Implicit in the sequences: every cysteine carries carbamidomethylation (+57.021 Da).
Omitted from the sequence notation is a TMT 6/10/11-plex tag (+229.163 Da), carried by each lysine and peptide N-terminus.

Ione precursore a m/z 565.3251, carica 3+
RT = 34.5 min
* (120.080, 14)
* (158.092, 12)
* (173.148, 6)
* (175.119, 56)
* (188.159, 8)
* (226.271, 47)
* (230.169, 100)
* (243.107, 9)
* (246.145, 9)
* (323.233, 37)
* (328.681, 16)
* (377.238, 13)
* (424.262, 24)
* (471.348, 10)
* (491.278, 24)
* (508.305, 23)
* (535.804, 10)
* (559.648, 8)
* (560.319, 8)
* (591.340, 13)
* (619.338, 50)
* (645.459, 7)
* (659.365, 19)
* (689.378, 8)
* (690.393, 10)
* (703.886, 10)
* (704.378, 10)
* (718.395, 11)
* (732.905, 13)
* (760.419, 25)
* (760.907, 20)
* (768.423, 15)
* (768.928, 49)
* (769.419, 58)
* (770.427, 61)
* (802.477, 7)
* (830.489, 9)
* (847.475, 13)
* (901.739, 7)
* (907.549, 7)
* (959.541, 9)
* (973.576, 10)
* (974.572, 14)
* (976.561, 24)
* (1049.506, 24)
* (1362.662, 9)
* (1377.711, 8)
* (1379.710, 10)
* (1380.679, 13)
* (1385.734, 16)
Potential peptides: {"FNQVESDKLR": "99%"}
PTMs: only the fixed ones
Chemical formula: C69[13C]8H126N18[15N]2O22
Bonds covered: 8 of 9
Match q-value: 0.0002
Taxon: Homo sapiens
Annotated peaks:
120.080  imm F
158.092  y1-NH3
175.119  y1
230.169  tag ion
323.233  y3++
377.238  b1
424.262  y5++
491.278  b2
559.648  parent-NH3+++
560.319  internal-SDK
591.340  a3
619.338  b3
645.459  y3
659.365  y9++
703.886  b8++
760.419  b9++
830.489  y5-NH3
959.541  y6-NH3
976.561  y6
1049.506  b7

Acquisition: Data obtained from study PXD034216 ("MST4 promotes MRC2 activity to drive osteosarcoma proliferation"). The sample originates from Homo sapiens. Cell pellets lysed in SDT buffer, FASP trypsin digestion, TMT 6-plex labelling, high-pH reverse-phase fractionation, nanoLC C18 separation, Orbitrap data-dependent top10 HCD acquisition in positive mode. Sample conditions: strain: SaOS-2; material: osteosarcoma cells; tmt mix: MST4 overexpression and empty vector control, three replicates each. Proteolytic enzyme: trypsin. The fragmentation method was HCD, and the measurements were made on Orbitrap Fusion.